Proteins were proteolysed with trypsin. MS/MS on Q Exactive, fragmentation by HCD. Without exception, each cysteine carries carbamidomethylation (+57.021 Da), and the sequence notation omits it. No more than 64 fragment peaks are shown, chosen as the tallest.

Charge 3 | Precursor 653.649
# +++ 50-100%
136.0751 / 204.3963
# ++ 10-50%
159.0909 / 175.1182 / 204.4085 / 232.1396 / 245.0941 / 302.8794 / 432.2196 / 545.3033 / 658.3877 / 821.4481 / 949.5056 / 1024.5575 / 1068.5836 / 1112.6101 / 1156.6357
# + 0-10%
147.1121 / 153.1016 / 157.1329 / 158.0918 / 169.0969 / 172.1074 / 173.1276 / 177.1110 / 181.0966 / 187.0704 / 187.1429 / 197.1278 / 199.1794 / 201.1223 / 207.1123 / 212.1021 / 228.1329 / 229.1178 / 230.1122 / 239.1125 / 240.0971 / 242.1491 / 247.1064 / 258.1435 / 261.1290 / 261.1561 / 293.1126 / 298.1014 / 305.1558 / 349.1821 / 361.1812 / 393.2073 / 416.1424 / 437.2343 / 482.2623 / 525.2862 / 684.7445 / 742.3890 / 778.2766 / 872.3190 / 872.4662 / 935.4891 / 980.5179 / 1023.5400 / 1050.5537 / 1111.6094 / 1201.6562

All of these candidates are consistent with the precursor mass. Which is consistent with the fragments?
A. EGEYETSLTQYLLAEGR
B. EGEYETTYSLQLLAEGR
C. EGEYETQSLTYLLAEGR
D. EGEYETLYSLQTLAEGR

A fits best.

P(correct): 0.99
Ions assigned: immonium Y at 136.08, y5 at 545.30, y4 at 432.22, y7 at 821.45, y6 at 658.39, y2 at 232.14, y1 at 175.12, y8 at 949.51, y9 at 1050.55, y3++ at 181.10, b3-H2O at 298.10, y3 at 361.18, b2 at 187.07, y1-NH3 at 158.09